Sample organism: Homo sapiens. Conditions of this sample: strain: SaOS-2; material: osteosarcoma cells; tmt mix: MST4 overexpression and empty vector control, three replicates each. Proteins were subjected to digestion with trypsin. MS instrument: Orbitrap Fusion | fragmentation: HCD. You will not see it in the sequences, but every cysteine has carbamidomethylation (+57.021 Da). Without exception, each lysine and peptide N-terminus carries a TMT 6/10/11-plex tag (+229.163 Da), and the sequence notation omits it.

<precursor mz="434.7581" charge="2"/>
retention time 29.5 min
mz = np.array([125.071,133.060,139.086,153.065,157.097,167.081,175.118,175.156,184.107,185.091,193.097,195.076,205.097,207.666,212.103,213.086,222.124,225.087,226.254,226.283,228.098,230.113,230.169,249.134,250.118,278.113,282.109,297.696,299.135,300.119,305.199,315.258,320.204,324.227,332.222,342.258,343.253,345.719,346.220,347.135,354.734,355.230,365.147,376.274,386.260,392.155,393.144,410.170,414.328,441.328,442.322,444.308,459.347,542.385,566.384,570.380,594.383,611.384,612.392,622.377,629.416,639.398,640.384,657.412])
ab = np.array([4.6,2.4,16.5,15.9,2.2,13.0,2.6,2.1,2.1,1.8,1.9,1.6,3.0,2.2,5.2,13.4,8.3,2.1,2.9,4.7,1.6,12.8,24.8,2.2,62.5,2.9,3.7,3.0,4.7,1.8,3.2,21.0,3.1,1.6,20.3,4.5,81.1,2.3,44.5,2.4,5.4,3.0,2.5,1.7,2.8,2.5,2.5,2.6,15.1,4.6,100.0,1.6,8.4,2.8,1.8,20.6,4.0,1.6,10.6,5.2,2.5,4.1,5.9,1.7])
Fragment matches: 230.113 (y2), 343.253 (b1), 639.398 (b5), 212.103 (y2-H2O), 213.086 (y2-NH3), 315.258 (a1), 230.169 (intact tag)
Match: LGAAPNP
Certainty: 70%